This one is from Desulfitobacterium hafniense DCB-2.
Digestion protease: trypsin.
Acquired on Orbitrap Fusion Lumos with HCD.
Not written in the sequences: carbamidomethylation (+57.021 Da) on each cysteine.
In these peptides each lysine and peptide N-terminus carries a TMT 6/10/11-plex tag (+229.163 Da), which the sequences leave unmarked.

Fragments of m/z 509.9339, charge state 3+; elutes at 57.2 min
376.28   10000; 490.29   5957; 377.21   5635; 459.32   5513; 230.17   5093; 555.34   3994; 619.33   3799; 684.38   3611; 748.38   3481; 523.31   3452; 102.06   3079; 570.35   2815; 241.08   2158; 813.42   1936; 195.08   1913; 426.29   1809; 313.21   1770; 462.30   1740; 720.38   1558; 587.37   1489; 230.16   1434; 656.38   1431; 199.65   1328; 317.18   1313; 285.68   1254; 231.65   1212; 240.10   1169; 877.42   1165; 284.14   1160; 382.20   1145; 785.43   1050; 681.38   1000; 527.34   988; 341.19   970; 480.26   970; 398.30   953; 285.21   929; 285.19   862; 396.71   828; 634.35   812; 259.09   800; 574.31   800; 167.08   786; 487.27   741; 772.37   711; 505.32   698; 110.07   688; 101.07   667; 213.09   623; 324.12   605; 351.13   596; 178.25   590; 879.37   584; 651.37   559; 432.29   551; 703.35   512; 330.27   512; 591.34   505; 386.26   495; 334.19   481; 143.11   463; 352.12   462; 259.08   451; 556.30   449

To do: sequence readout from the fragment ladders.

Precursor: m/z 509.9339; charge: 3+; neutral mass: 1526.780 Da.

Here is the y series, read from the C-terminus and starting from water plus a proton (19.018):
y1 376.28: +357.26 = K(+229.16)
y2 523.31: +147.03 = M(+15.99)
y3 651.37: +128.06 = Q
Last y ion to MH+: 876.42 = an unresolved gap

Beginning at a proton (1.007), read the b ions from the N-terminus:
b1 377.21: +376.20 = M(+15.99) with the terminal +229.16
b2 490.29: +113.08 = L/I
b3 619.33: +129.04 = E
b4 748.38: +129.05 = E
b5 877.42: +129.04 = E
Subtract the last b ion from the whole peptide (MH+, less water): 632.36 = an unresolved gap

The peptide comes out as M[+15.9949]IEEEQM[+15.9949]K, calculated mass 1526.773 Da. Note that the steps do not separate L from I.

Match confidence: 0.99
Identified fragments:
| m/z | ion |
|---|---|
| 376.28 | y1 |
| 490.29 | b2 |
| 377.21 | b1 |
| 459.32 | y2-CH4SO |
| 230.17 | cleaved tag |
| 555.34 | b3-CH4SO |
| 619.33 | b3 |
| 684.38 | b4-CH4SO |
| 748.38 | b4 |
| 523.31 | y2 |
| 102.06 | E immonium |
| 813.42 | b5-CH4SO |
| 426.29 | b2-CH4SO |
| 462.30 | a2 |
| 720.38 | a4 |
| 587.37 | y3-CH4SO |
| 877.42 | b5 |
| 382.20 | y4-NH3++ |
| 634.35 | y3-NH3 |
| 101.07 | Q immonium |
| 651.37 | y3 |
| 591.34 | a3 |